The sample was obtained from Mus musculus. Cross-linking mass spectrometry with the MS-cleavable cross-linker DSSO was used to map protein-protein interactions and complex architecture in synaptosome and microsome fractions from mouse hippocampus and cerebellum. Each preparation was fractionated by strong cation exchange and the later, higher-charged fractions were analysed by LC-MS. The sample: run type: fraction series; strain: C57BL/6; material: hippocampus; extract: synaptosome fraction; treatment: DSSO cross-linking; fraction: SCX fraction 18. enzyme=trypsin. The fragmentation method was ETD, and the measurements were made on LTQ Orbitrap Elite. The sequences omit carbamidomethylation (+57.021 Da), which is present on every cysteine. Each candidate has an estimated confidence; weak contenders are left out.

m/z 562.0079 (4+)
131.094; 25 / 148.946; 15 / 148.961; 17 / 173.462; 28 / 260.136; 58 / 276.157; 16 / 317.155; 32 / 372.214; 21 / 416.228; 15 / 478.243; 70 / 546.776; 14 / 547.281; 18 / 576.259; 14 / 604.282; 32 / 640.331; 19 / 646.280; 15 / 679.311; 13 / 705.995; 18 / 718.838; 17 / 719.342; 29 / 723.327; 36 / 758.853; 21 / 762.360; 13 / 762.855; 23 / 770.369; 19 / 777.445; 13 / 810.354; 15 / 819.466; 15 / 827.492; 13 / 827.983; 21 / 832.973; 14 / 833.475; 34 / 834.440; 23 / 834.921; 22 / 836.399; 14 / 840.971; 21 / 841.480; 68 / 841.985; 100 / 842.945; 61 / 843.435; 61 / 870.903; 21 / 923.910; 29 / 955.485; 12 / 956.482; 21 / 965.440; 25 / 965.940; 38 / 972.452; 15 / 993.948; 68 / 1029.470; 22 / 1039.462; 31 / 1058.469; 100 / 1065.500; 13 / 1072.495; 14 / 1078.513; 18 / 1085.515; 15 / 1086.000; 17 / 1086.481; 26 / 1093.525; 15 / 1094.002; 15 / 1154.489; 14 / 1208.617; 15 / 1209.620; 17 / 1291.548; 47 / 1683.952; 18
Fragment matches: y2 +EK = 276.16 | z1 +K = 131.09 | z2 +E = 260.14 | z8 = 955.49 | z8++ = 478.24 | z9++ +H = 546.78 | z10++ +D = 604.28 | z12++ +TQ = 718.84 | z13++ +S = 762.36 | z16++ +VCF = 965.44 | z17++ +Q = 1029.47 | c3 +NGQ = 317.16 | c4 +V = 416.23 | c5 +C = 576.26 | c6 +F = 723.33 | c7 +S = 810.35 | c9 +TQ = 1039.46 | c10 +D = 1154.49 | c11 +H = 1291.55 | c11++ = 646.28 | c13++ +KP = 758.85 | c17++ = 993.95 | c18++ +E = 1058.47 | c18+++ = 706.00 | z8+H = 956.48 | z9++ isotope = 547.28 | z12++ isotope = 719.34 | z13++ isotope = 762.86 | z16++ isotope = 965.94
Interpretation: NGQVCFSTQDHKPCNPVEK
Confidence in the match: almost certain
Mods: only the fixed ones
Formula: C93H145N29O32S2
Monoisotopic mass: 2244.0052 Da
Mass error: -1.2 ppm
Backbone bonds with an ion: 12 of 18
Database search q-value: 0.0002
Protein: Protein phosphatase 1B (Ppm1b, P36993)
Protein positions: 159-177
Organism: Mus musculus
Neutral mass: 2244.002 Da